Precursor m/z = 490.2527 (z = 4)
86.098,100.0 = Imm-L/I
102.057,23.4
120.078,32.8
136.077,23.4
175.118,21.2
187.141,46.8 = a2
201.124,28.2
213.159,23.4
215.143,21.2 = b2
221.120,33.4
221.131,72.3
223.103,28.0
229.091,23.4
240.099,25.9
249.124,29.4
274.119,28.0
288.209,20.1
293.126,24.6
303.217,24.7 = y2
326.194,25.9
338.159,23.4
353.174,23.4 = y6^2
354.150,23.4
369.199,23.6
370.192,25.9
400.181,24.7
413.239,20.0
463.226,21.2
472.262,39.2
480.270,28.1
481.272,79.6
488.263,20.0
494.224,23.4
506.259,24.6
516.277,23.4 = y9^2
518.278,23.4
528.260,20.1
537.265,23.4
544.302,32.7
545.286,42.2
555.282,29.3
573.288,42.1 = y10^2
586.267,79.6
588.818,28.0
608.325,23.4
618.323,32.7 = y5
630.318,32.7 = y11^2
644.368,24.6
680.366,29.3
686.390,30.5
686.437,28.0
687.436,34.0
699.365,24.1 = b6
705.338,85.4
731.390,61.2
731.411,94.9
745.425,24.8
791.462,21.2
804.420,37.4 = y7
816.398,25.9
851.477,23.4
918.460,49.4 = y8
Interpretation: TIEQNINNLNVSEADRK
Confidence: confident, 99%
Calculated mass: 1956.9865 Da; Precursor mass error: -2.4 ppm; Intensity explained: 22%; Bonds covered: 9 of 16; From protein: Condensin complex subunit 2 (NCAPH, Q15003); Location: 222-238; Organism: Homo sapiens; Stretches of unproven order: T1-I2, E3-I6, E13-D15, R16-K17

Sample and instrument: The sample is from Homo sapiens. Experimental condition: strain: 201B7 induced pluripotent stem cell line (passage 32); material: cell lysate tryptic digest. The proteins had been digested by trypsin. Instrument: TripleTOF 5600.